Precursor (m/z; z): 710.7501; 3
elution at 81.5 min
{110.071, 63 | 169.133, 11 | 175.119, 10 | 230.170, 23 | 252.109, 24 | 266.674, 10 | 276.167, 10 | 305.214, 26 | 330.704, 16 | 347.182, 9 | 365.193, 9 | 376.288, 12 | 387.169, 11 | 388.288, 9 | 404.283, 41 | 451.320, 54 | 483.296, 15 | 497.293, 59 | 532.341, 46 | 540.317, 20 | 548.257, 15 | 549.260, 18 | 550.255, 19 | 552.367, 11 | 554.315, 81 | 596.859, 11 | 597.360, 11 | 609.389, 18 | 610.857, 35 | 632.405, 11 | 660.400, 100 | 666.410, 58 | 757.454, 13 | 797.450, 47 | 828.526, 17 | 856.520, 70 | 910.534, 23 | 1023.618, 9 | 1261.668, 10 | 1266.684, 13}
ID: (tmtpro)-VQQPVHNLLMGGTK(tmtpro)
P(correct): 99%
Modifications: a TMTpro tag on the N-terminus and a TMTpro tag on K14; Formula: C82[13C]14H162N22[15N]4O25S; Precursor mass error: +0.4 ppm; Explained intensity: 77%; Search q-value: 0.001; Observed mass: 2129.228 Da; Peptide ends: one end was not made by the enzyme; Residues the ladder does not order: none
Marked peaks:
{110.071, 63 (immonium H) | 169.133, 11 (?) | 175.119, 10 (?) | 230.170, 23 (?) | 252.109, 24 (int. HN) | 266.674, 10 (?) | 276.167, 10 (?) | 305.214, 26 (cleaved tag) | 330.704, 16 (?) | 347.182, 9 (?) | 365.193, 9 (int. HNL) | 376.288, 12 (a1) | 387.169, 11 (?) | 388.288, 9 (?) | 404.283, 41 (b1) | 451.320, 54 (y1) | 483.296, 15 (?) | 497.293, 59 (b6 2+) | 532.341, 46 (b2) | 540.317, 20 (?) | 548.257, 15 (?) | 549.260, 18 (?) | 550.255, 19 (?) | 552.367, 11 (y2) | 554.315, 81 (b7 2+) | 596.859, 11 (?) | 597.360, 11 (?) | 609.389, 18 (y3) | 610.857, 35 (b8 2+) | 632.405, 11 (a3) | 660.400, 100 (b3) | 666.410, 58 (y4) | 757.454, 13 (b4) | 797.450, 47 (y5) | 828.526, 17 (a5) | 856.520, 70 (b5) | 910.534, 23 (y6) | 1023.618, 9 (y7) | 1261.668, 10 (?) | 1266.684, 13 (?)}

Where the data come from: The biological source of the sample is Mus musculus. Sample details: material: liver; mixed channels: liver from 8 mouse strains (129S1/SvImJ, A/J, C57BL/6J, CAST/EiJ, NOD/ShiLtJ, NZO/HlLtJ, PWK/PhJ, WSB/EiJ). The digesting enzyme was trypsin. MS/MS on Orbitrap Eclipse, fragmentation by HCD.